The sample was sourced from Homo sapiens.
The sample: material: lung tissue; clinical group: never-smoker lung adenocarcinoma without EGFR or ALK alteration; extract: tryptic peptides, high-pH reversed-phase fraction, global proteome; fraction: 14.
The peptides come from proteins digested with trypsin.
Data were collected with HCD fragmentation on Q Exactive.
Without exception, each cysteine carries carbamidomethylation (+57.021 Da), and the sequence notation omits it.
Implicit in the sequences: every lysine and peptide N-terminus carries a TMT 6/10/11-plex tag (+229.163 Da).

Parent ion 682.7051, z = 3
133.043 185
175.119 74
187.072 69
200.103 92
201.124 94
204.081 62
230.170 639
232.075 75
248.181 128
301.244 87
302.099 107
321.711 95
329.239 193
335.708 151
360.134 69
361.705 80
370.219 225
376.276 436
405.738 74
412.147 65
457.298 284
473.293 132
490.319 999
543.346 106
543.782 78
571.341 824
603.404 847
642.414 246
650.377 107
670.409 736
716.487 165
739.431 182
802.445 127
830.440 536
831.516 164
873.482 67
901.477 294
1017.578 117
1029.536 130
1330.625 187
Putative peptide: VQNVCAQGEDILNK - almost certain
PTMs: only the fixed ones | Chemical formula: C81[13C]8H150N22[15N]2O28S | Monoisotopic mass: 2045.0981 Da | Error: -2.3 ppm | From protein: Spectrin alpha chain, erythrocytic 1 (SPTA1, P02549) | Taxon: Homo sapiens
What each peak is:
mz,ion
133.043,C(cam) immonium
187.072,int. GE
200.103,int. AQ
204.081,int. CA-CO
230.170,tag ion
232.075,int. CA
301.244,a1
302.099,int. GED
329.239,b1
360.134,int. CAQ
376.276,y1
457.298,b2
473.293,y2-NH3
490.319,y2
543.346,a3
571.341,b3
603.404,y3
642.414,a4
670.409,b4
716.487,y4
802.445,a5
830.440,b5
831.516,y5
873.482,a6
901.477,b6
1017.578,y7
1029.536,b7
1330.625,b10